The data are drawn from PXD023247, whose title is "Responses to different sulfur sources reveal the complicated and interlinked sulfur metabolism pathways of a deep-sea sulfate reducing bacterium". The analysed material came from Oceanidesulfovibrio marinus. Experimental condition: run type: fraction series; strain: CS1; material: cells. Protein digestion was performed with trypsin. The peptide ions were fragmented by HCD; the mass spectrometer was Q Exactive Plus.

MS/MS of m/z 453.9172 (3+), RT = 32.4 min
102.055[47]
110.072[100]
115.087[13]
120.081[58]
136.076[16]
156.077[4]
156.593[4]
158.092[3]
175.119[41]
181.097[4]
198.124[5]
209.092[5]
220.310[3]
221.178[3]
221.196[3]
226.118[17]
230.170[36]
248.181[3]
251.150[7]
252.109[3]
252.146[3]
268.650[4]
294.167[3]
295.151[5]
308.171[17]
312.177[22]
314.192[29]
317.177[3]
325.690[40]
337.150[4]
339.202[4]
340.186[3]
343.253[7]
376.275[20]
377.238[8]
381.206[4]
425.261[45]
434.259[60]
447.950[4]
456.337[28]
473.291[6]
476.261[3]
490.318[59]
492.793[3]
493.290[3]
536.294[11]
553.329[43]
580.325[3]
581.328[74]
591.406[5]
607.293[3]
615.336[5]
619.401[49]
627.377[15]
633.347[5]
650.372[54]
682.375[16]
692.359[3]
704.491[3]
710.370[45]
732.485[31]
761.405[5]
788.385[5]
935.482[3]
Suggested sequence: (tmt)-FGFEPQLHR
Match confidence: 99%
Other possibilities: nothing close
Elemental formula: C61[13C]4H95N16[15N]O15; Calculated monoisotopic mass: 1358.7298 Da; Precursor error: -0.0 ppm; Share of listed intensity explained: 64%; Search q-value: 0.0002; Measured neutral mass: 1358.730 Da; Stretches of unproven order: P5-Q6
Identified fragments: 102.055 = Imm-E, 110.072 = Imm-H, 120.081 = Imm-F, 156.593 = y2(2+), 158.092 = y1-NH3, 175.119 = y1, 198.124 = int(PQ-CO), 226.118 = int(PQ), 230.170 = tag ion, 251.150 = int(LH), 268.650 = y4-NH3(2+), 294.167 = y2-H2O, 295.151 = y2-NH3, 312.177 = y2, 317.177 = y5-NH3(2+), 325.690 = y5(2+), 339.202 = int(PQL), 377.238 = b1, 381.206 = y6-H2O(2+), 425.261 = y3, 434.259 = b2, 476.261 = int(PQLH), 536.294 = y4-NH3, 581.328 = b3, 633.347 = y5-NH3, 650.372 = y5, 682.375 = a4, 692.359 = b4-H2O, 710.370 = b4, 761.405 = y6-H2O, 935.482 = b6